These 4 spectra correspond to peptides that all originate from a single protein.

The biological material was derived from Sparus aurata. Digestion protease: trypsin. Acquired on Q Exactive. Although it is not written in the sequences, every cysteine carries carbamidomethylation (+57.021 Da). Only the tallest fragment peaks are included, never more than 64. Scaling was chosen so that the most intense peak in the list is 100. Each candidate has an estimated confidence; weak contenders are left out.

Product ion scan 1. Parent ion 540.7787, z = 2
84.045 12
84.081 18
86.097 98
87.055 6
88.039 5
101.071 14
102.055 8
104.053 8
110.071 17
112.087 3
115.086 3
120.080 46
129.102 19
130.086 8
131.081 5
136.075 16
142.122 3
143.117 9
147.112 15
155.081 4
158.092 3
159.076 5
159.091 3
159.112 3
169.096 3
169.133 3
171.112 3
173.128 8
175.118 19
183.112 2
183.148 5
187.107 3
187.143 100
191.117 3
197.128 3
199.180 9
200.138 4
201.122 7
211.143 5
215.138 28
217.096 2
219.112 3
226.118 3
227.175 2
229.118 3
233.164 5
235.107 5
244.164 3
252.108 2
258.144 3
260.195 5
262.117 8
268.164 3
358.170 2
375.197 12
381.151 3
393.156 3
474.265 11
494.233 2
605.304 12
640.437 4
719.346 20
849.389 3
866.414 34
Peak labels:
175.118: y1
375.197: y3
474.265: y4
605.304: y5
719.346: y6
866.414: y7
215.138: b2
158.092: y1-17
358.170: y3-17
849.389: y7-17
197.128: b2-18
187.143: a2
143.117: internal-VA-28
171.112: internal-VA
262.117: internal-FN
393.156: internal-FNM
84.045: imm(E-18)
86.097: imm(L/I)
87.055: imm(N)
102.055: imm(E)
104.053: imm(M)
112.087: imm(R-17)
120.080: imm(F)
Top hit: TLFNMVAER
Confidence in the match: 0.99

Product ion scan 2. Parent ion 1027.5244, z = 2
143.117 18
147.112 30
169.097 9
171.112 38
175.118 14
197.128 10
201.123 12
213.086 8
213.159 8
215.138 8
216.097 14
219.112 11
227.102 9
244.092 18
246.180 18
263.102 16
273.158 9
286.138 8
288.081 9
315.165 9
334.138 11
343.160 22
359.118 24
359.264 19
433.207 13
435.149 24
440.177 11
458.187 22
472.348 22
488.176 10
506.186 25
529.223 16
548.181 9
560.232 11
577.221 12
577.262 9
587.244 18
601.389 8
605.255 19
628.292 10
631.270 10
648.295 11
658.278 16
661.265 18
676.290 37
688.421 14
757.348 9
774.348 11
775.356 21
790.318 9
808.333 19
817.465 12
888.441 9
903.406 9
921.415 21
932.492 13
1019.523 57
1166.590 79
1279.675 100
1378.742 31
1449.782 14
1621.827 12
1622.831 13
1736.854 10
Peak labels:
147.112: y1
246.180: y2
359.264: y3
472.348: y4
601.389: y5
688.421: y6
817.465: y7
932.492: y8
1019.523: y9
1166.590: y10
1279.675: y11
1378.742: y12
1449.782: y13
1621.827: y15
1736.854: y16
171.112: b2
433.207: b4
605.255: b6
676.290: b7
775.356: b8
888.441: b9
587.244: b6-18
658.278: b7-18
757.348: b8-18
143.117: a2
577.262: a6
648.295: a7
213.159: internal-VL
219.112: internal-AF
244.092: internal-GDA
263.102: internal-FD
286.138: internal-DAV
288.081: internal-DGD
334.138: internal-AFD
343.160: internal-GDAV
359.118: internal-DGDA
435.149: internal-FDGD
1622.831: y15+i
Top hit: VAFDGDAVLFSDESEIIVK
Confidence in the match: 0.99

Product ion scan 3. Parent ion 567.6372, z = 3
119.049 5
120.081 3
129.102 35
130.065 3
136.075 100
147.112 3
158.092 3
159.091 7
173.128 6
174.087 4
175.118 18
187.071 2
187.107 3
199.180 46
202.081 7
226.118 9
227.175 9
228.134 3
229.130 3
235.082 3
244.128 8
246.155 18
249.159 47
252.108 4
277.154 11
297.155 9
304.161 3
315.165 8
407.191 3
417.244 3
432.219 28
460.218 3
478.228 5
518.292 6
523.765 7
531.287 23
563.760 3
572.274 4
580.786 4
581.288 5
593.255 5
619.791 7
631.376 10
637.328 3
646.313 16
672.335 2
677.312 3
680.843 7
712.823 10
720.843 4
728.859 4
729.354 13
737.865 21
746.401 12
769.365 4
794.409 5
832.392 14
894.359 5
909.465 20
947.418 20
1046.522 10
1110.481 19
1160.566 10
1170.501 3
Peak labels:
175.118: y1
304.161: y2
417.244: y3
518.292: y4
631.376: y5
746.401: y6
909.465: y7
1046.522: y8
523.765: y8(2+)
1160.566: y9
580.786: y9(2+)
637.328: y10(2+)
680.843: y11(2+)
737.865: y12(2+)
794.409: y13(2+)
227.175: b2
158.092: y1-17
572.274: y9-17(2+)
672.335: y11-17(2+)
728.859: y12-18(2+)
729.354: y12-17(2+)
199.180: a2
174.087: internal-NS-28
202.081: internal-NS
228.134: internal-IN
252.108: internal-NH
297.155: internal-INS-18
315.165: internal-INS
136.075: imm(Y)
581.288: y9(2+)+i
Top hit: LINSINHYDLTIER
Confidence in the match: 0.99
Probably co-isolated: YLADKYDWDVGEAR [z=3] - y2 246.155, b2 277.154, y4 432.219, y5 531.287, y6 646.313, y7 832.392, y8 947.418, y9 1110.481, b9 1170.501

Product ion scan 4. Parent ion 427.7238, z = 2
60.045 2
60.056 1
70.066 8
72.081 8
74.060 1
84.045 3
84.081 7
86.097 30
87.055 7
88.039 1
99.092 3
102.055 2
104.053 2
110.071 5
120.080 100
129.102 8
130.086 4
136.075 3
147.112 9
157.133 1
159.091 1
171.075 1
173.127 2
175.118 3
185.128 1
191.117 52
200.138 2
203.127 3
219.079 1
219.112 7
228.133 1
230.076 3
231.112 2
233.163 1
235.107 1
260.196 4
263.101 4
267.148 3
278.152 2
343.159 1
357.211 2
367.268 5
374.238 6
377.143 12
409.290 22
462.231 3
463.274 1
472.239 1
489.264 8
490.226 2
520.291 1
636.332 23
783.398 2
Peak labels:
147.112: y1
260.196: y2
374.238: y3
489.264: y4
636.332: y5
783.398: y6
219.112: b2
129.102: y1-18
130.086: y1-17
357.211: y3-17
472.239: y4-17
191.117: a2
200.138: internal-NL-28
228.133: internal-NL
230.076: internal-DN
235.107: internal-FD-28
263.101: internal-FD
343.159: internal-DNL
377.143: internal-FDN
490.226: internal-FDNL
84.081: imm(K-17)
86.097: imm(L/I)
87.055: imm(N)
88.039: imm(D)
120.080: imm(F)
Top hit: AFFDNLK
Confidence in the match: 0.99

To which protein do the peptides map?
5'-nucleotidase, cytosolic IB b (LOC115574610, A0A671Y2P5).

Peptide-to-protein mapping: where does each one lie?
AFFDNLK (25-31), TLFNMVAER (89-97), LINSINHYDLTIER (166-179), VAFDGDAVLFSDESEIIVK (237-255).

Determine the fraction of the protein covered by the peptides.
49 of 397 residues; coverage 12%.